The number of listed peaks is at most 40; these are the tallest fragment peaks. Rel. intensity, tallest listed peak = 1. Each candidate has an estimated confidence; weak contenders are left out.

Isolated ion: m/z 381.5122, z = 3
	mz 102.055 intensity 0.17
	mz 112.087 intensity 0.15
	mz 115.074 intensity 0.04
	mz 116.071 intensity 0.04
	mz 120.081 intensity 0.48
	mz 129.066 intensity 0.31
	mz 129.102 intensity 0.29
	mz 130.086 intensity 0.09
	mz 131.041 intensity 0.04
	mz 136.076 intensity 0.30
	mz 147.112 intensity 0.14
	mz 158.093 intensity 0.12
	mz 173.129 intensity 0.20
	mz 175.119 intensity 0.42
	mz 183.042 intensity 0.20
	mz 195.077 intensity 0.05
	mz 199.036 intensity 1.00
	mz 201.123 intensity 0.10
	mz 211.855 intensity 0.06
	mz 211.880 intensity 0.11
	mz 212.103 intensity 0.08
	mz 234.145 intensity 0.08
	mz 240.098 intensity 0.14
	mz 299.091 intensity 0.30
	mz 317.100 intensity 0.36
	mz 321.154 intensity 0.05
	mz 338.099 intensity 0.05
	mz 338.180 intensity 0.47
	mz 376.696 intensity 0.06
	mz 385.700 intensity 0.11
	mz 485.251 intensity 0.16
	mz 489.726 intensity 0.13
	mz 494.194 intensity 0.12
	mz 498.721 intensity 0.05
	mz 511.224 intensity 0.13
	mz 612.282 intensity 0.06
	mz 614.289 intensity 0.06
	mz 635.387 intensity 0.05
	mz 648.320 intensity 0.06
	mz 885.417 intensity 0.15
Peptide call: EQDREFYR - 99%
Molecular formula: C49H71N15O17 | Calculated monoisotopic mass: 1141.5152 Da | Precursor error: -0.4 ppm | Matched intensity: 42% | Cleavages seen: 6 of 7 | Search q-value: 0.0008 | From protein: RsbT co-antagonist protein RsbRB (rsbRB, O34860) | Location: 48-55
Annotated peaks: a(1) = 102.055, imm(R-NH3) = 112.087, imm(F) = 120.081, imm(Y) = 136.076, y(1)-NH3 = 158.093, y(1) = 175.119, b(2)-H2O = 240.098, y(2)-NH3 = 321.154, y(2) = 338.180, y(5)-H2O++ = 376.696, y(5)++ = 385.700, y(3) = 485.251, b(4)-H2O = 511.224, y(4) = 614.289, y(6) = 885.417

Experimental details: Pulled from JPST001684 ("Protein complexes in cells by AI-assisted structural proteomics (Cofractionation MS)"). The sample analysed here came from Bacillus subtilis subsp. subtilis str. 168. Experimental condition: strain: 168. The protease used was trypsin. Run on Q Exactive.